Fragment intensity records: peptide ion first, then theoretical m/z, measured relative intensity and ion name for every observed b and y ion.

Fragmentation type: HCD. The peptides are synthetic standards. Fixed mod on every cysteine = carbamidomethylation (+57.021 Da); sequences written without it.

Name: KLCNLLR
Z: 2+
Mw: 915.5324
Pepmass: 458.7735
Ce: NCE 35
mass_to_charge: [675.361,788.445,175.119,515.330,288.203,401.287,242.186,338.184,629.344,402.217,516.260,742.428]
intensity: [999,819,270,180,70,60,50,20,20,10,10,10]
annotation: ["y5","y6","y1","y4","y2","y3","b2","y5++","b5","b3","b4","b6"]

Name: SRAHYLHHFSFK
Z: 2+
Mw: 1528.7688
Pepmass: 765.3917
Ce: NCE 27
mass_to_charge: [865.443,381.213,692.339,618.805,575.289,1149.570,501.754,528.282,665.341,728.384,1002.502,802.399,615.300,294.181,1078.547,147.113,452.236,915.484]
intensity: [999,799,729,679,649,609,599,599,559,559,519,440,220,210,210,150,130,130]
annotation: ["b7","y3","b11++","b10++","b9++","b9","b8++","y4","y5","b6","b8","y6","b5","y2","y8","y1","b4","y7"]

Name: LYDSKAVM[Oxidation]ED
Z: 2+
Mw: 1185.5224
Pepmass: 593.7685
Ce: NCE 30
mass_to_charge: [910.382,1073.446,795.355,277.155,410.123,924.450,392.182,708.323,263.087,509.191,678.346,134.045,462.728]
intensity: [999,310,290,280,140,90,80,70,60,50,50,40,40]
annotation: ["y8","y9","y7","b2","y3","b8","b3","y6","y2","y4","b6","y1","b8++"]

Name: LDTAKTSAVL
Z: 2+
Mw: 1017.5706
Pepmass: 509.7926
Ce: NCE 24
mass_to_charge: [887.483,788.415,132.102,790.467,229.118,231.170,444.245,905.494,394.711,689.419,618.382,330.166,395.737,359.193,401.203,529.298,630.346,717.378]
intensity: [999,919,669,470,340,180,170,170,130,120,90,60,40,30,30,30,30,30]
annotation: ["b9","b8","y1","y8","b2","y2","b9++","y9","b8++","y7","y6","b3","y8++","b7++","b4","b5","b6","b7"]

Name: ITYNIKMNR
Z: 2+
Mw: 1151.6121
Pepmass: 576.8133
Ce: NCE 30
mass_to_charge: [520.271,548.297,469.747,938.488,775.424,661.381,1039.535,420.202,215.139,175.119,388.216,492.245,289.162,331.194]
intensity: [999,905,886,698,565,320,320,283,245,207,189,132,38,19]
annotation: ["y8++","y4","y7++","y7","y6","y5","y8","y3","b2","y1","y6++","b4","y2","y5++"]